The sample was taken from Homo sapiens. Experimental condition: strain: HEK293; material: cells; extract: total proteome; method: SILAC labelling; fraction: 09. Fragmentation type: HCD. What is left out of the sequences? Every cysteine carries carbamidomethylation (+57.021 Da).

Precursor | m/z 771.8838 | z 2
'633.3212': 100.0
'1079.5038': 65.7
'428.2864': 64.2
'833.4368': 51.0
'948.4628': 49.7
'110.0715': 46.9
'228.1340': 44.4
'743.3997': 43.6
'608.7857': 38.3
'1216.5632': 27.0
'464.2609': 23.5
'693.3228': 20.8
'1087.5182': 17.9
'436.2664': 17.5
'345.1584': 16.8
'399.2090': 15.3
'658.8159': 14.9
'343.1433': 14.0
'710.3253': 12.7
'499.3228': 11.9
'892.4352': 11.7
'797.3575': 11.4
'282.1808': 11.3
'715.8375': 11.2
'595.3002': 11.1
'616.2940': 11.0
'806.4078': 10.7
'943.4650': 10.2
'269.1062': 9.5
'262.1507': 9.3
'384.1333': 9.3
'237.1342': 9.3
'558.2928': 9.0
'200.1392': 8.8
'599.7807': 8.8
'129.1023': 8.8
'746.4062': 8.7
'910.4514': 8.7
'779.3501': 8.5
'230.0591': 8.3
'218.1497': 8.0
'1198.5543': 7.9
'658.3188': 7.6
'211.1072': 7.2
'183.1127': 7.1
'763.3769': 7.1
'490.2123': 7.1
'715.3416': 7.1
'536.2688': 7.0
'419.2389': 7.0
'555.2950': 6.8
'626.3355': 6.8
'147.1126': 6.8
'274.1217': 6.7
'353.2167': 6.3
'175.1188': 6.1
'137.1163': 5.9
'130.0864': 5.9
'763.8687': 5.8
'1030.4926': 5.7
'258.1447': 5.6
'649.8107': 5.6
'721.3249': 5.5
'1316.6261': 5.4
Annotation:
262.1507  y2 +RS
399.2090  y3 +H
536.2688  y4 +H
633.3212  y5 +P
746.4062  y6 +I
833.4368  y7 +S
948.4628  y8 +D
1079.5038  y9 +M
1216.5632  y10 +H
608.7857  y10(2+)
658.3188  y11(2+) +V
715.3416  y12(2+) +N
228.1340  b2 +LN
464.2609  b4 +VH
595.3002  b5 +M
710.3253  b6 +D
797.3575  b7 +S
910.4514  b8 +I
616.2940  y5-NH3
1198.5543  y10-H2O
599.7807  y10-H2O(2+)
649.8107  y11-NH3(2+)
211.1072  b2-NH3
779.3501  b7-H2O
892.4352  b8-H2O
200.1392  a2
436.2664  a4
237.1342  internal VH
269.1062  internal HM
384.1333  internal HMD
110.0715  imm H
715.8375  y12(2+) isotope
Peptide: LNVHMDSIPHHRS
Confidence in the match: 99%
Next best: none
Calculated monoisotopic mass: 1541.7521 Da | Precursor mass error: +0.6 ppm | Backbone bonds with an ion: 11 of 12 | Organism: Homo sapiens | Precursor neutral mass: 1541.753 Da | Order not shown by the fragments: R12-S13